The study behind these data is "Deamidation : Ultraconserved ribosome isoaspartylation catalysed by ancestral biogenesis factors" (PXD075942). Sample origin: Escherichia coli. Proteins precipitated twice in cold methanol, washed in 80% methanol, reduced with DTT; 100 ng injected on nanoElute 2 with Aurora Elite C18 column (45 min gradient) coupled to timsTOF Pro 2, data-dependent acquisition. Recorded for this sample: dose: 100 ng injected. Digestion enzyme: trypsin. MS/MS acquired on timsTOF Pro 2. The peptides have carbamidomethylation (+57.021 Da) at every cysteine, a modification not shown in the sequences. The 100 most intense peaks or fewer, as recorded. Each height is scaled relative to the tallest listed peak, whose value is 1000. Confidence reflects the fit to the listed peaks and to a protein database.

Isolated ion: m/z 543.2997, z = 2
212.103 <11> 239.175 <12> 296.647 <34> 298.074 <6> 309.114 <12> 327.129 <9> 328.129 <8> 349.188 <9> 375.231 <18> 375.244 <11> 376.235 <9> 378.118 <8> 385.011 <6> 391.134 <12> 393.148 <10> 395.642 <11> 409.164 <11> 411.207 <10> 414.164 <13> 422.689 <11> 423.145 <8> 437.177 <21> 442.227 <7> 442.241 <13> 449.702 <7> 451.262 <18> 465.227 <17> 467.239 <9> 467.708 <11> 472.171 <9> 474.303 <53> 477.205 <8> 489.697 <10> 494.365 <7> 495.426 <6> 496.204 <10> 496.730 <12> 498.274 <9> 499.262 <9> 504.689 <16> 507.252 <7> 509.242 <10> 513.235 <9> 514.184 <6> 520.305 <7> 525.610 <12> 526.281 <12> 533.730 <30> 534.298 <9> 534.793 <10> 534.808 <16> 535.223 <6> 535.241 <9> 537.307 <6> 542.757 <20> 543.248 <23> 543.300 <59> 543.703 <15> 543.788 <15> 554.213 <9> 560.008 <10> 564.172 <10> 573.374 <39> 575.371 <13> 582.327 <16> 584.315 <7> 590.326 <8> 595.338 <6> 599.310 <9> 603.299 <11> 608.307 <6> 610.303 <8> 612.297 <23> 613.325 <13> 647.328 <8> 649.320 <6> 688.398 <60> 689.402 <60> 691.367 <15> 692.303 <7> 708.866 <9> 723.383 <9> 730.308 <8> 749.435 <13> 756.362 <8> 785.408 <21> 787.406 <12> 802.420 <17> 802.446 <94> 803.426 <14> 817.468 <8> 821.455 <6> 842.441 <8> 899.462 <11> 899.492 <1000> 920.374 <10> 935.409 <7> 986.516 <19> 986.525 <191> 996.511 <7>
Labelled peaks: 212.10 int(PN), 327.13 int(PND), 375.23 y(3), 376.24 y(3)+i, 414.16 int(SPND), 474.30 y(4), 496.20 b(5)-NH3, 513.24 b(5), 534.30 precursor-H2O^2, 534.79 precursor-NH3^2, 543.30 precursor^2, 573.37 y(5), 612.30 b(6), 688.40 y(6), 785.41 y(7)-NH3, 802.45 y(7), 899.49 y(8), 986.53 y(9)
Peptide matches:
#1 VSPNDVVSIR | 0.99
Modifications: none; Molecular formula: C46H80N14O16; Monoisotopic mass: 1084.5877 Da; Share of listed intensity explained: 63%; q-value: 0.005; Protein match: Small ribosomal subunit protein uS4 (rpsD, P0A7W0); Residues: 137-146; Taxon: Escherichia coli; Neutral mass: 1084.585 Da; Cleavage: one end was not made by the enzyme